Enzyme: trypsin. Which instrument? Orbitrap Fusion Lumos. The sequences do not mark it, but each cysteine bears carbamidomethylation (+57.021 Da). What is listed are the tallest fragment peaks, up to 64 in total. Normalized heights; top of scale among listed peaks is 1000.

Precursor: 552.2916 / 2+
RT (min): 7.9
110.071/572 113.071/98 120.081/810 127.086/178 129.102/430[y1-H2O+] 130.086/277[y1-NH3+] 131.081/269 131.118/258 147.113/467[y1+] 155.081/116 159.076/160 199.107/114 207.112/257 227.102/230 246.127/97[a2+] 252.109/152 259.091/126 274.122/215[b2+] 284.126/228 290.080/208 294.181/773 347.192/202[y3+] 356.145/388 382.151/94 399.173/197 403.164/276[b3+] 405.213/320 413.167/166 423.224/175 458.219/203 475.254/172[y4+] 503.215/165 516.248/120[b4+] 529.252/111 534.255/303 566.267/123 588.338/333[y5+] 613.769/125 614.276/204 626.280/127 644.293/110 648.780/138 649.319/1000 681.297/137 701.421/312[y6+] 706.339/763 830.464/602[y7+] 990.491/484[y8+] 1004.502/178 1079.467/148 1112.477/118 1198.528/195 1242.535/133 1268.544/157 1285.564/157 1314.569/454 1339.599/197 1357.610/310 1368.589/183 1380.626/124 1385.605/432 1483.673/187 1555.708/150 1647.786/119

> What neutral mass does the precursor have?
Evaluating 2 × (m/z − 1.00728) gives 1102.569 Da.

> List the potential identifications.
1. ICEILQAEK: 0.99